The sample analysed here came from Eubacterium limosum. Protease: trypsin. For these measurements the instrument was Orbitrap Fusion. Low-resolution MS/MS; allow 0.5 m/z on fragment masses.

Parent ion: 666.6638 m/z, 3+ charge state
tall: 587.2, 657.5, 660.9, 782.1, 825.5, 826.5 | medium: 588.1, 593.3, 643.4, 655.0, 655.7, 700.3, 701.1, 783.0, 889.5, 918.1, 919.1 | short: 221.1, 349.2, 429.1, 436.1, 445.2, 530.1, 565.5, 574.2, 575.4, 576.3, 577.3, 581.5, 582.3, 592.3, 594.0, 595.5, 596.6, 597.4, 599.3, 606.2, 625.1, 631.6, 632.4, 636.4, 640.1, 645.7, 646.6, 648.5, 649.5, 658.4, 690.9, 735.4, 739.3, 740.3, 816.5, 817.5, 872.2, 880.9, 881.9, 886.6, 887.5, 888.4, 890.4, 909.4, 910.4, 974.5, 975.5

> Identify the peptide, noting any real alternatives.
YGQSYNINADHVAYAIAK
Confidence: 99%

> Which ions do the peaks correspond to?
  221.1 b2
  349.2 b3
  436.1 b4
  587.2 y11++
  593.3 y16+++
  599.3 b5
  632.4 b11++
  636.4 y6
  643.4 y12++
  660.9 precursor-H2O+++
  700.3 y13++
  735.4 y7
  782.1 y14++
  825.5 y15++
  889.5 y16++
  918.1 y17++

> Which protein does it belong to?
Acetylglutamate kinase (argB, A0AAC9W4K4), residues 183 to 200.

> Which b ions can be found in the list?
b2, b3, b4, b5 and b11.

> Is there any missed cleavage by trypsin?
The peptide contains none.